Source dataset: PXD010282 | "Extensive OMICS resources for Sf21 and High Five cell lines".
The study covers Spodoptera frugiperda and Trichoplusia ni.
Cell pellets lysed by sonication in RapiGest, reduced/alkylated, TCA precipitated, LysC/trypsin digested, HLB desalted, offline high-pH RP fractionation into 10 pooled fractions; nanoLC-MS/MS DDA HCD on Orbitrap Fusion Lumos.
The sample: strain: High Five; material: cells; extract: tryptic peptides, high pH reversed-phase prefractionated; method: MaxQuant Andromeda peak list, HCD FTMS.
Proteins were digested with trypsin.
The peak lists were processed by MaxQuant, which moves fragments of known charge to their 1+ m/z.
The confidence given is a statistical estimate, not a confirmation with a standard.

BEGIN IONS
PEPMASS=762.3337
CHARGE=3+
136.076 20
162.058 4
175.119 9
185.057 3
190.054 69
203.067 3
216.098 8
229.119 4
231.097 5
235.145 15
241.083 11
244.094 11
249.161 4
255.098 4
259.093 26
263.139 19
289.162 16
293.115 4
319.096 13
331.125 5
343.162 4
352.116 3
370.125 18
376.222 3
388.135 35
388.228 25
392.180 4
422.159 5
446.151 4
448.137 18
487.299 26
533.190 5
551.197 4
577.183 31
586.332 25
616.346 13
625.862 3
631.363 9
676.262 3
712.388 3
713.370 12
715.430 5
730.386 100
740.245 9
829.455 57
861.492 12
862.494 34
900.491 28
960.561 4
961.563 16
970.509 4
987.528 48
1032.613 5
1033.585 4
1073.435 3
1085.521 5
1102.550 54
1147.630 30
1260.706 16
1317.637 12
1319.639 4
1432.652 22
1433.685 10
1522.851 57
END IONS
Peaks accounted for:
136.08 imm Y
162.06 a(1)
175.12 y(1)
185.06 int DS-H2O
190.05 b(1)
203.07 int DS
216.10 int SQ
229.12 int ID
231.10 int EE-CO
241.08 int EE-H2O
244.09 int QD
255.10 b(2)-CH4SO
259.09 int EE
289.16 y(2)
293.12 int EY
319.10 b(2)
331.13 int DSQ
343.16 int VNE
370.13 int EEE-H2O
388.14 int EEE
388.23 y(3)
392.18 int YID
422.16 int EEY
446.15 int DSQD
448.14 b(3)
487.30 y(4)
551.20 int EEEY
577.18 b(4)
616.35 y(5)
730.39 y(6)
740.25 b(5)
829.46 y(7)
900.49 y(8)
987.53 y(9)
1085.52 y(10)-NH3
1102.55 y(10)
1317.64 y(12)
Leading candidate: (ac)-M(ox)EEEYIDSQDSAVNEVVNR (confidence 0.99)
Theoretical neutral mass: 2283.9801 Da
Explained intensity: 68%
Cleavages seen: 16 of 18
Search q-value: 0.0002
Protein: Transcription elongation regulator 1 isoform X1 (LOC113507925, A0A7E5X0I1)
Position in protein: 1-19
Species: Trichoplusia ni
Order not fixed by the main ion series: I6-D7, S8-Q9